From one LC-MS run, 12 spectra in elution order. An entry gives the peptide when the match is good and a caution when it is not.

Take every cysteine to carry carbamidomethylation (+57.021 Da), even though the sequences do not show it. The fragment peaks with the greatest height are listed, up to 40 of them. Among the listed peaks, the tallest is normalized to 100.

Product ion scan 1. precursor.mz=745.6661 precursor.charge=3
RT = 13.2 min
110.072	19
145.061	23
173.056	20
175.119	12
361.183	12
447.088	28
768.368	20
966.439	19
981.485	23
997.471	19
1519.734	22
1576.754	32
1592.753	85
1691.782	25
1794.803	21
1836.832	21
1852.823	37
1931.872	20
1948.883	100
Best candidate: DGNP(+15.99)GSDGPP(+15.99)GRDGQP(+15.99)GHKGER
Confidence in the match: speculative
Runners-up: DGNPGSDGP(+15.99)P(+15.99)GRDGQP(+15.99)GHKGER - speculative
Fragment assignments (top candidate): imm(H) = 110.072 | a2 = 145.061 | b2 = 173.056 | y1 = 175.119 | y3 = 361.183 | y19-NH3++ = 966.439 | y9 = 981.485 | y14 = 1519.734 | y15 = 1576.754 | y16 = 1691.782 | y19-NH3 = 1931.872 | y19 = 1948.883

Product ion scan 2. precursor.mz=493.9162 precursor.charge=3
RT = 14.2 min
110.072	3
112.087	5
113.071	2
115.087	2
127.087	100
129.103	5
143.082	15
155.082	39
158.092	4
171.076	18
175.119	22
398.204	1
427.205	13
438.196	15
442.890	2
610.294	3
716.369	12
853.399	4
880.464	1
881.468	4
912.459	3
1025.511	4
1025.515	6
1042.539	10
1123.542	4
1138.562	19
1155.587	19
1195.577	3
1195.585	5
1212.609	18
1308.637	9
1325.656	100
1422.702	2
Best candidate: GPP(+15.99)GP(+15.99)P(+15.99)GRP(+15.99)GNSGIR
Confidence in the match: fair
Runners-up: none
Fragment assignments: imm(R-NH3) = 112.087 | a2 = 127.087 | P(+15.99)G-CO internal = 143.082 | b2 = 155.082 | y1-NH3 = 158.092 | P(+15.99)G internal = 171.076 | y1 = 175.119 | b5 = 438.196 | P(+15.99)GP(+15.99)P(+15.99)GR internal = 610.294 | y7 = 716.369 | y9-NH3 = 912.459 | y10-NH3 = 1025.511 | y10 = 1042.539 | y11-NH3 = 1138.562 | y11 = 1155.587 | y12-NH3 = 1195.585 | y12 = 1212.609 | y13-NH3 = 1308.637 | y13 = 1325.656 | y14 = 1422.702

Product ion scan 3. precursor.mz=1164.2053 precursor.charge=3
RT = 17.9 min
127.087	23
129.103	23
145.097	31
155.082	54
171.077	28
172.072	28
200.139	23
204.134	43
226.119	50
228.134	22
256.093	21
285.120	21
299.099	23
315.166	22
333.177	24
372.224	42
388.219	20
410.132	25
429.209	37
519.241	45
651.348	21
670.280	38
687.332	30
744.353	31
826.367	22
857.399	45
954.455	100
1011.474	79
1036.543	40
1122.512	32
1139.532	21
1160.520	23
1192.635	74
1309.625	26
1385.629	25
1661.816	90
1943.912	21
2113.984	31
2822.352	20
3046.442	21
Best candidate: no reliable match

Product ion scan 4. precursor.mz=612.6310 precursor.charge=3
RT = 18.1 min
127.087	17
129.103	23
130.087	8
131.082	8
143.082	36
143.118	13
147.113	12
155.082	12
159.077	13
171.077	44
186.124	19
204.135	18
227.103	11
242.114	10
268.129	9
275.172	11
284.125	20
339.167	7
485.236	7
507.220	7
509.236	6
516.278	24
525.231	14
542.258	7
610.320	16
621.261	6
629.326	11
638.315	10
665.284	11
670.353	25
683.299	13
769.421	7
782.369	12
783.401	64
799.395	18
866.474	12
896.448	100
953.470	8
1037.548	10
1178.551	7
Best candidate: TGP(+15.99)P(+15.99)GPSGISGPP(+15.99)GP(+15.99)P(+15.99)GAAGK
Confidence in the match: speculative
Runners-up: TGPP(+15.99)GP(+15.99)SGISGPP(+15.99)GP(+15.99)P(+15.99)GAAGK - speculative; TGP(+15.99)P(+15.99)GPSGISGP(+15.99)P(+15.99)GPP(+15.99)GAAGK - speculative; TGPP(+15.99)GP(+15.99)SGISGP(+15.99)P(+15.99)GPP(+15.99)GAAGK - speculative
Fragment assignments (top candidate): y1-H2O = 129.103 | y1-NH3 = 130.087 | a2 = 131.082 | y1 = 147.113 | b2 = 159.077 | y2-H2O = 186.124 | y2 = 204.135 | GPS internal = 242.114 | P(+15.99)GP internal = 268.129 | y3 = 275.172 | GP(+15.99)P(+15.99) internal = 284.125 | y6 = 516.278 | P(+15.99)P(+15.99)GPSG internal = 525.231 | y7 = 629.326 | b8-H2O = 665.284 | b8 = 683.299 | y9-NH3 = 782.369 | y9 = 799.395 | y10 = 896.448 | y11 = 953.470

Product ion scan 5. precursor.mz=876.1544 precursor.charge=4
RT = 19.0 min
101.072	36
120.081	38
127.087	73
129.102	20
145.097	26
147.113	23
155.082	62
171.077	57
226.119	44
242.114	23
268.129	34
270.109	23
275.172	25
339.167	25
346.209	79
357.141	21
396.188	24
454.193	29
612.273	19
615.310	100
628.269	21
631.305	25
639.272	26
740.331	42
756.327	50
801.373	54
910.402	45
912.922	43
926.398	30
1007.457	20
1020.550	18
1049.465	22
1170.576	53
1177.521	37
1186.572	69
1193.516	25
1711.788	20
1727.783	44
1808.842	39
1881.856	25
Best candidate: GAP(+15.99)GDRGEPGPP(+15.99)GPAGFAGP(+15.99)P(+15.99)GADGQP(+15.99)GAKGEPGDAGAK
Confidence in the match: speculative
Runners-up: GAPGDRGEP(+15.99)GPP(+15.99)GPAGFAGP(+15.99)P(+15.99)GADGQP(+15.99)GAKGEPGDAGAK - speculative
Fragment assignments (top candidate): a2 = 101.072 | imm(F) = 120.081 | PG-CO internal = 127.087 | y1-H2O = 129.102 | y1 = 147.113 | PG internal = 155.082 | P(+15.99)G internal = 171.077 | GPA internal = 226.119 | b3 = 242.114 | GPP(+15.99) internal = 268.129 | PGD internal = 270.109 | y3 = 275.172 | P(+15.99)GPA internal = 339.167 | y4 = 346.209 | AP(+15.99)GD internal = 357.141 | P(+15.99)GPAG internal = 396.188 | y7 = 615.310 | P(+15.99)GDRGE internal = 628.269 | b8 = 756.327 | y9 = 801.373 | b10 = 910.402 | y20++ = 912.922 | b11 = 1007.457 | y13 = 1170.576 | b13 = 1177.521 | y19 = 1711.788 | y21 = 1881.856

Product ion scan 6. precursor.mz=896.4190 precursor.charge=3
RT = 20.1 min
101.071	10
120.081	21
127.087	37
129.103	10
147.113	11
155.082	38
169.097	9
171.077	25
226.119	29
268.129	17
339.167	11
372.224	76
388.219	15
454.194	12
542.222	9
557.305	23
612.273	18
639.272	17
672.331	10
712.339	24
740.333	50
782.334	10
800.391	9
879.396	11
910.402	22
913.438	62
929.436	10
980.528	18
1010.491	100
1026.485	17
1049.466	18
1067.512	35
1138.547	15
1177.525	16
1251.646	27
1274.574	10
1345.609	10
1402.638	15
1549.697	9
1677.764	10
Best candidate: GAPGDRGEP(+15.99)GPP(+15.99)GPAGFAGPP(+15.99)GADGQPGAK
Confidence in the match: fair
Runners-up: none
Fragment assignments: a2 = 101.071 | imm(F) = 120.081 | PG-CO internal = 127.087 | y1-H2O = 129.103 | y1 = 147.113 | PG internal = 155.082 | AP internal = 169.097 | P(+15.99)G internal = 171.077 | b3 = 226.119 | P(+15.99)GP internal = 268.129 | P(+15.99)GPA internal = 339.167 | y4 = 372.224 | PP(+15.99)GAD internal = 454.194 | P(+15.99)GADGQ internal = 542.222 | y6 = 557.305 | PGDRGE internal = 612.273 | y7 = 672.331 | a8 = 712.339 | b8 = 740.333 | y9 = 800.391 | b20-NH3++ = 879.396 | b10 = 910.402 | y10 = 913.438 | y11 = 1010.491 | y12 = 1067.512 | y13 = 1138.547 | b13 = 1177.525 | b14 = 1274.574 | b15 = 1345.609 | b16 = 1402.638 | b17 = 1549.697 | b19 = 1677.764

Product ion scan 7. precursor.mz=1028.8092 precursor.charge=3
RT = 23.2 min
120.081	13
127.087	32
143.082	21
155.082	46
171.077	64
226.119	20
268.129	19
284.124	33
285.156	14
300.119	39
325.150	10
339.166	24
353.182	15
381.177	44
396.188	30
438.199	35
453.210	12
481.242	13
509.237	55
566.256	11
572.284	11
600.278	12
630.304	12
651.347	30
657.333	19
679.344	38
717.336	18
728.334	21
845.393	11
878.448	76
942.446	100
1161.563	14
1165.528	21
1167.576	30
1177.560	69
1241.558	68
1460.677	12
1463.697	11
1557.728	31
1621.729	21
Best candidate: GLP(+15.99)GPP(+15.99)GAP(+15.99)GPQGFQGPPGEP(+15.99)GEPGASGPM(+15.99)GPR
Confidence in the match: tentative
Runners-up: none
Fragment assignments: imm(F) = 120.081 | PGA internal = 226.119 | P(+15.99)GP internal = 268.129 | PGE internal = 284.124 | GEP(+15.99) internal = 300.119 | GPP(+15.99)G internal = 325.150 | PP(+15.99)GA internal = 339.166 | P(+15.99)GPP(+15.99) internal = 381.177 | P(+15.99)GPQ internal = 396.188 | P(+15.99)GPP(+15.99)G internal = 438.199 | P(+15.99)GPQG internal = 453.210 | P(+15.99)GPP(+15.99)GA internal = 509.237 | P(+15.99)GPQGF internal = 600.278 | y6 = 630.304 | a8 = 651.347 | b8 = 679.344 | y7 = 717.336 | y9 = 845.393 | y10-CH4SO = 878.448 | y10 = 942.446 | y13-CH4SO = 1177.560 | y13 = 1241.558 | y16-CH4SO = 1460.677 | b16 = 1463.697 | y17-CH4SO = 1557.728 | y17 = 1621.729

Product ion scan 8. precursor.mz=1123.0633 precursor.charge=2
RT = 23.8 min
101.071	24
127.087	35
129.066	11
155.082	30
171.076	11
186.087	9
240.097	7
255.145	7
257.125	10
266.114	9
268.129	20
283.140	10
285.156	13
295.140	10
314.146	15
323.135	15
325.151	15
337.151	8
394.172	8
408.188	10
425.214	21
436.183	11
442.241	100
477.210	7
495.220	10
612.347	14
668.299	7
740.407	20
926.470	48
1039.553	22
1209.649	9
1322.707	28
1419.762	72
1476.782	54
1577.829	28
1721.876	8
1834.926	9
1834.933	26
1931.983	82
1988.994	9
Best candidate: GAQGPP(+15.99)GSTGPP(+15.99)GLIGEQGIP(+15.99)GPR
Confidence in the match: fair
Runners-up: none
Fragment assignments: a2 = 101.071 | GP-CO internal = 127.087 | b2 = 129.066 | GP internal = 155.082 | P(+15.99)G internal = 171.076 | QG internal = 186.087 | b3-NH3 = 240.097 | y2-NH3 = 255.145 | b3 = 257.125 | GPP(+15.99) internal = 268.129 | QGP internal = 283.140 | b4 = 314.146 | GPP(+15.99)G internal = 325.151 | b5-NH3 = 394.172 | y4-NH3 = 425.214 | y4 = 442.241 | y6 = 612.347 | b8 = 668.299 | y7 = 740.407 | y9 = 926.470 | y10 = 1039.553 | y12 = 1209.649 | y13 = 1322.707 | y14 = 1419.762 | y15 = 1476.782 | y16 = 1577.829 | y18 = 1721.876 | y19 = 1834.933 | y20 = 1931.983 | y21 = 1988.994

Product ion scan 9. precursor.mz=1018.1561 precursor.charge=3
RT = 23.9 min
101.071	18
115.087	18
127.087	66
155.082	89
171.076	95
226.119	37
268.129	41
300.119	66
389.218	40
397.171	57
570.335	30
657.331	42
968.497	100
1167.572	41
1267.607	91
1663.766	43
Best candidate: GPQGLQGQQGGVGPAGPP(+15.99)GEP(+15.99)GEP(+15.99)GPMGPIGAR
Confidence in the match: speculative
Runners-up: none
Fragment assignments: imm(Q) = 101.071 | a2 = 127.087 | b2 = 155.082 | P(+15.99)G internal = 171.076 | PQ internal = 226.119 | GPP(+15.99) internal = 268.129 | P(+15.99)GE internal = 300.119 | PP(+15.99)GE internal = 397.171 | y6 = 570.335 | y10 = 968.497 | y13 = 1267.607 | y17 = 1663.766

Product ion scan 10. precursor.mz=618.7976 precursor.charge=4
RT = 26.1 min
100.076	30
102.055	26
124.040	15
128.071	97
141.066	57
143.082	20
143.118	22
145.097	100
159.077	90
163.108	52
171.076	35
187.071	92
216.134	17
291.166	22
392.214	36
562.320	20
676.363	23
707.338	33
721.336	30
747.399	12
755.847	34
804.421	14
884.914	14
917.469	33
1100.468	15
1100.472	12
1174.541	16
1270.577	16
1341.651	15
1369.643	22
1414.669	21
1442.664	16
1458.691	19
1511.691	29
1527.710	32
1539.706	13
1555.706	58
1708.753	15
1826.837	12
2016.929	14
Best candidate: unassigned

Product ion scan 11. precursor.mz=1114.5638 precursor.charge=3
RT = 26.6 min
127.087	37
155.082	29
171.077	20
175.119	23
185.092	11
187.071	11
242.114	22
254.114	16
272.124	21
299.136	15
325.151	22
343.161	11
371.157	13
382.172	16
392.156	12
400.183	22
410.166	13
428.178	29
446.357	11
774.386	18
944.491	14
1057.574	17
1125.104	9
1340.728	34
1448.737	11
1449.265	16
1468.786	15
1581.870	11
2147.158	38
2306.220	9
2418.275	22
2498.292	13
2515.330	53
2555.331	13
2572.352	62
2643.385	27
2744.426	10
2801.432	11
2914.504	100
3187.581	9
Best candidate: GPSGEP(+15.99)GTAGPP(+15.99)GTP(+15.99)GPQGLLGAP(+15.99)GILGLP(+15.99)GSRGER
Confidence in the match: tentative
Runners-up: none
Fragment assignments: a2 = 127.087 | b2 = 155.082 | P(+15.99)G internal = 171.077 | y1 = 175.119 | PS internal = 185.092 | GE internal = 187.071 | b3 = 242.114 | P(+15.99)GT-H2O internal = 254.114 | P(+15.99)GT internal = 272.124 | b4 = 299.136 | GPP(+15.99)G internal = 325.151 | P(+15.99)GTA internal = 343.161 | PSGE internal = 371.157 | a5 = 400.183 | b5-H2O = 410.166 | b5 = 428.178 | y7 = 774.386 | y9 = 944.491 | y10 = 1057.574 | y13 = 1340.728 | y31-H2O++ = 1448.737 | y15 = 1468.786 | y16 = 1581.870 | y22 = 2147.158 | y25 = 2418.275 | y26-NH3 = 2498.292 | y26 = 2515.330 | y27-NH3 = 2555.331 | y27 = 2572.352 | y28 = 2643.385 | y29 = 2744.426 | y30 = 2801.432 | y31 = 2914.504 | y34 = 3187.581

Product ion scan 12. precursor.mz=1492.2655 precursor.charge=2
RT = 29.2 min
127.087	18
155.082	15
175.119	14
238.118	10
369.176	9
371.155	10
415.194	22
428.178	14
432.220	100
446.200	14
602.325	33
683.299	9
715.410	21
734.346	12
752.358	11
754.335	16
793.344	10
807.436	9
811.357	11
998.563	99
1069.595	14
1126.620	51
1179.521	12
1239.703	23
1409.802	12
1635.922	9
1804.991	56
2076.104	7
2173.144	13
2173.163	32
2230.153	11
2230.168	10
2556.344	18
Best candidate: GPSGEPGTAGPP(+15.99)GTP(+15.99)GPQGLLGAP(+15.99)GILGLP(+15.99)GSR
Confidence in the match: fair
Runners-up: none
Fragment assignments: a2 = 127.087 | b2 = 155.082 | y1 = 175.119 | PP(+15.99)GT internal = 369.176 | PSGE internal = 371.155 | y4-NH3 = 415.194 | b5 = 428.178 | y4 = 432.220 | y6 = 602.325 | b8 = 683.299 | y7 = 715.410 | b9 = 754.335 | b10-H2O = 793.344 | b10 = 811.357 | y10 = 998.563 | y11 = 1069.595 | y12 = 1126.620 | b14 = 1179.521 | y13 = 1239.703 | y15 = 1409.802 | y19 = 1804.991 | y22 = 2076.104 | y23 = 2173.163 | y24 = 2230.168 | y28 = 2556.344

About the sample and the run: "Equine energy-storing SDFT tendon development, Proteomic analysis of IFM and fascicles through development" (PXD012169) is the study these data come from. Species sampled: Equus caballus. Laser capture microdissection of frozen SDFT sections; RapiGest solubilisation, trypsin digestion; UltiMate 3000 nanoLC on a 1 h gradient coupled to Q Exactive; label-free quantification in PEAKS. The proteins were cleaved with trypsin. Which instrument? Q Exactive.